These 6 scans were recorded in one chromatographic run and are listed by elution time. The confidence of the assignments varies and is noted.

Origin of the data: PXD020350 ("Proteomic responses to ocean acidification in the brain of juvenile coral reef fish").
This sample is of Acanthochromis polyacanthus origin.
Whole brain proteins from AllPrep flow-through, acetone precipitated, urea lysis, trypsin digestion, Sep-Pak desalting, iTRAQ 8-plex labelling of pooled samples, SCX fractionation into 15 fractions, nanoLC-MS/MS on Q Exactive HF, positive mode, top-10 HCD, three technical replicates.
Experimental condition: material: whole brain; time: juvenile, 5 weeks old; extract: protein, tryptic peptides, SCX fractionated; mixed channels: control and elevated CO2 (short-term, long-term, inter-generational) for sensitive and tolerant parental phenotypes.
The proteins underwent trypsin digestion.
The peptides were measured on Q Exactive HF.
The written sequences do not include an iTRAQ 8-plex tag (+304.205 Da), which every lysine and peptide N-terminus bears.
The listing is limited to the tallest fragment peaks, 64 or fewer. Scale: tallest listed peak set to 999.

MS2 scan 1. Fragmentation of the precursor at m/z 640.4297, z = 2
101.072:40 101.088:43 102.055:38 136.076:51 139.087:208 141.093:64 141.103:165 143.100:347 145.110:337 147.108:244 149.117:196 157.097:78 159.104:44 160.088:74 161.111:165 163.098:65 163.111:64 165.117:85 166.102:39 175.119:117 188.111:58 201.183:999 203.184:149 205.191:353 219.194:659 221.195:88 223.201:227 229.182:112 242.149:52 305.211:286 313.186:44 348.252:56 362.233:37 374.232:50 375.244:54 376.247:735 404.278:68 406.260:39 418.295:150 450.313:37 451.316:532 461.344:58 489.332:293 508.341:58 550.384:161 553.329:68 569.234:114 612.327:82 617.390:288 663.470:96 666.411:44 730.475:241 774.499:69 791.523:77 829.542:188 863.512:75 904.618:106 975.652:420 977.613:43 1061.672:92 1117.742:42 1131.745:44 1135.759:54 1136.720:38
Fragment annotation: internal LAG (242.15); whole tag (305.21); a(1) (348.25); b(1) (376.25); y(1) (451.32); b(2) (489.33); y(2) (550.38); b(4) (617.39); y(3) (663.47); b(5) (730.48); y(5)-NH3 (774.50); y(5) (791.52); b(6) (829.54); y(6) (904.62)
Best candidate: ALAGLVK [about even, 55%] / ALAGVLK [less likely, 20%]

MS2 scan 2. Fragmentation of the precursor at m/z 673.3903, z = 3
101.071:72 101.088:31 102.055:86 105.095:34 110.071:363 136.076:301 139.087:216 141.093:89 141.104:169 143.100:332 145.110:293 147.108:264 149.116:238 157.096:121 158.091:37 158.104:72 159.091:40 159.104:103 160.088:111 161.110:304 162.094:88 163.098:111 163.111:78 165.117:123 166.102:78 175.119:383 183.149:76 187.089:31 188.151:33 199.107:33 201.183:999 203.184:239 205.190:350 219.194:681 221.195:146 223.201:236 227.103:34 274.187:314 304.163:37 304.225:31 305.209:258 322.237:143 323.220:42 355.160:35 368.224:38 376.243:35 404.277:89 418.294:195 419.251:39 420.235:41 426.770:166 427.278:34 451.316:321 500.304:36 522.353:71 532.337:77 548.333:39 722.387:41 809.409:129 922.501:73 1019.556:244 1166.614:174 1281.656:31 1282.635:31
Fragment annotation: imm E (102.06); imm Y (136.08); y(1)-NH3 (158.09); y(1) (175.12); y(2) (274.19); b(2) 2+ (426.77); b(3) 2+ (500.30); y(6) (722.39); y(7) (809.41); y(8) (922.50); y(9) (1019.56); y(10) (1166.61); y(11) (1281.66)
Best candidate: KDFPLSGYVEVR [almost certain, 99%]

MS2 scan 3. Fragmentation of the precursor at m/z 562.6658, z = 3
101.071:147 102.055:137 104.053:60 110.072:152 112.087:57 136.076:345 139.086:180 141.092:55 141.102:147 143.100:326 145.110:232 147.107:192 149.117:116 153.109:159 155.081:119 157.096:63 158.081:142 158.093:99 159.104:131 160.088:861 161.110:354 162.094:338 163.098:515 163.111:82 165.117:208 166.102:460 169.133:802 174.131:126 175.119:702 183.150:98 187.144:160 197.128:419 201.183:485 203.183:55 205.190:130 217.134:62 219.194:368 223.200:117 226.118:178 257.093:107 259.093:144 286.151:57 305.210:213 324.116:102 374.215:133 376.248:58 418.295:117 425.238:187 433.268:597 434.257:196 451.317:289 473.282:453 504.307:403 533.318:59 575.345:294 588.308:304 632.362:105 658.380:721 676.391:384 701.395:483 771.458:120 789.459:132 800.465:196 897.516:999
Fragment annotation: imm Q (101.07); imm R-NH3 (112.09); y(1)-NH3 (158.09); y(1) (175.12); y(2)-NH3 (286.15); whole tag (305.21); y(3) (374.22); internal PVLD (425.24); b(1) (433.27); y(4) (473.28); b(2) (504.31); b(3) (575.35); y(5) (588.31); b(4)-H2O (658.38); b(4) (676.39); y(6) (701.40); b(5)-H2O (771.46); y(7) (800.47); y(8) (897.52)
Best candidate: QAATIPVLDVAQR [almost certain, 99%]

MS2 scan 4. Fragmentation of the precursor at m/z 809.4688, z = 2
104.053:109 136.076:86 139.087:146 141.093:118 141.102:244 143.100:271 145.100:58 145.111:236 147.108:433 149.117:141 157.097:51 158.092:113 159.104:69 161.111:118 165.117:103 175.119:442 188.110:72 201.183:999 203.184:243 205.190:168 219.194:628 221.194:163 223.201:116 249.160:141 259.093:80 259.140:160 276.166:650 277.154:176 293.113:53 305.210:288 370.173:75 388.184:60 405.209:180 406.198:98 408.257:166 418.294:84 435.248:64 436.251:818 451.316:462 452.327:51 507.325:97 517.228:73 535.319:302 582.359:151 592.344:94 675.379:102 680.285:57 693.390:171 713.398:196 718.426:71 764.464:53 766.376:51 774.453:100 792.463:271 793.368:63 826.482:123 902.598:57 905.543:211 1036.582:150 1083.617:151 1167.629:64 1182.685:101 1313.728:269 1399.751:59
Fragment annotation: imm M (104.05); whole tag (305.21); a(1) (408.26); b(1) (436.25); y(1) (451.32); a(2) (507.33); b(2) (535.32); y(2) (582.36); b(3) (592.34); b(4)-H2O (675.38); b(4) (693.39); y(3) (713.40); a(5) (764.46); b(5)-H2O (774.45); b(5) (792.46); y(4) (826.48); b(6) (905.54); b(7) (1036.58); y(7) (1083.62); b(8) (1167.63); y(8) (1182.69)
Best candidate: MVGTVIMMK [almost certain, 99%]

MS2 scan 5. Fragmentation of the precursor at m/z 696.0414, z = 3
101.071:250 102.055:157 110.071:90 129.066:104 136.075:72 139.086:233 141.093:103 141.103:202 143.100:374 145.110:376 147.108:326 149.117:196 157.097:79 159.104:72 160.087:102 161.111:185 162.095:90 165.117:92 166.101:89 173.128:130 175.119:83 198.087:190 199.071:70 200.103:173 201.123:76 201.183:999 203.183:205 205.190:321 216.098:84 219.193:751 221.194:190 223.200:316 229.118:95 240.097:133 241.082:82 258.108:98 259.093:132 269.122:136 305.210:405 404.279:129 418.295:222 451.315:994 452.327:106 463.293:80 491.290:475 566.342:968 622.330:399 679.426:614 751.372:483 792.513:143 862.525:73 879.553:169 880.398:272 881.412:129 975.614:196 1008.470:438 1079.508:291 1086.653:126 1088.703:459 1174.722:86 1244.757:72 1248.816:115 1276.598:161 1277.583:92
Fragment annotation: imm Q (101.07); imm E (102.06); whole tag (305.21); y(1) (451.32); a(1) (463.29); b(1) (491.29); y(2) (566.34); b(2) (622.33); y(3) (679.43); b(3) (751.37); y(4) (792.51); b(5) (1008.47); b(6) (1079.51); b(8)-H2O (1276.60); b(8)-NH3 (1277.58)
Best candidate: WMEEQAQSLIDK [almost certain, 99%]

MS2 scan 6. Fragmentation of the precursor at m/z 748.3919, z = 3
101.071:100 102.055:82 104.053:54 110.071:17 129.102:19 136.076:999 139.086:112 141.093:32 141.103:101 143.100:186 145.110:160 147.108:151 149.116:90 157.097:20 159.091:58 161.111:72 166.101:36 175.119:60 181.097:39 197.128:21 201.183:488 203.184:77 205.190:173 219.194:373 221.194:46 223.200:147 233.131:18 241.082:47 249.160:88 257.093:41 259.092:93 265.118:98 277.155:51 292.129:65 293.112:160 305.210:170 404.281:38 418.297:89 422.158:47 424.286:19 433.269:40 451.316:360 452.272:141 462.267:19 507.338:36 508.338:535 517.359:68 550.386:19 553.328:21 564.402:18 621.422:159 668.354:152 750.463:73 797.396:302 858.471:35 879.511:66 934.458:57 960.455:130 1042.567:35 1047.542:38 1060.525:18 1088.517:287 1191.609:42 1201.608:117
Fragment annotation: imm Q (101.07); imm E (102.06); imm Y (136.08); internal EE-H2O (241.08); internal LY-CO (249.16); internal EE (259.09); internal EY-CO (265.12); internal LY (277.16); internal YQ (292.13); internal EY (293.11); whole tag (305.21); internal YEE (422.16); a(1) (424.29); y(1) (451.32); y(2) (508.34); b(2) (553.33); y(3) (621.42); b(3) (668.35); y(4) (750.46); b(4) (797.40); y(5) (879.51); b(5) (960.46); y(6) (1042.57); a(6) (1060.53); b(6) (1088.52); b(7) (1201.61)
Best candidate: FTDEYQLYEELGK [almost certain, 99%]